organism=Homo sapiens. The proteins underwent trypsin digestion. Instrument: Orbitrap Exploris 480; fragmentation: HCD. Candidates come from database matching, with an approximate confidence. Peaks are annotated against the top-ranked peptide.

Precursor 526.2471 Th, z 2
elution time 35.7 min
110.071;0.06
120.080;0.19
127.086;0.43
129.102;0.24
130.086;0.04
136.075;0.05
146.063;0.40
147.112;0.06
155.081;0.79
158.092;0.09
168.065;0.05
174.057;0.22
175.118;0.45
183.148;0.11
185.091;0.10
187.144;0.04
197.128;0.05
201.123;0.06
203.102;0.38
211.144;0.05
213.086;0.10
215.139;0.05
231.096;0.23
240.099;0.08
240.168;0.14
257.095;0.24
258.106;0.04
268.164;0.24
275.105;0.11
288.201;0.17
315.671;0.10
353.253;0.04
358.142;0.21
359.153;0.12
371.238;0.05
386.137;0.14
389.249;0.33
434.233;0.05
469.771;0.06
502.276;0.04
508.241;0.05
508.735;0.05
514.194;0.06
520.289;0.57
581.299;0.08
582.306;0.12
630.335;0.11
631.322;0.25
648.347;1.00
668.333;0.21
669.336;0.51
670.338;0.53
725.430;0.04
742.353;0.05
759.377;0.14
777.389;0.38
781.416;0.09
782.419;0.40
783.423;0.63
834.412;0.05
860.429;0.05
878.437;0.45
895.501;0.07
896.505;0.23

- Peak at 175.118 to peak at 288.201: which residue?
  The distance between the peaks is 113.083, which fits the residue mass of leucine or isoleucine (L/I), 113.084.

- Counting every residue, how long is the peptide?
  It has 8 residues.

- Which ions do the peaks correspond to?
  175.12: y1 +R, 288.20: y2 +L, 389.25: y3 +T, 520.29: y4 +M, 648.35: y5 +Q, 777.39: y6 +E, 878.44: y7 +T, 174.06: b1 +[+42.0106]-M, 275.11: b2 +T, 158.09: y1-NH3, 371.24: y3-H2O, 502.28: y4-H2O, 630.34: y5-H2O, 631.32: y5-NH3, 315.67: y5-H2O 2+, 759.38: y6-H2O, 860.43: y7-H2O, 257.10: b2-H2O, 386.14: b3-H2O, 514.19: b4-H2O, 146.06: a1, 187.14: int. TL-CO, 197.13: int. TL-H2O, 203.10: int. TE-CO, 213.09: int. TE-H2O, 215.14: int. TL, 231.10: int. TE, 240.10: int. EQ-H2O, 258.11: int. EQ, 359.15: int. TEQ

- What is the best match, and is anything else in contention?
  1) [+42.0106]-MTEQMTLR 99%
Probably co-isolated: GPILSFASTR [z=2] - 155.08: b2, 268.16: b3, 434.23: y4, 581.30: y5, 668.33: y6, 781.42: y7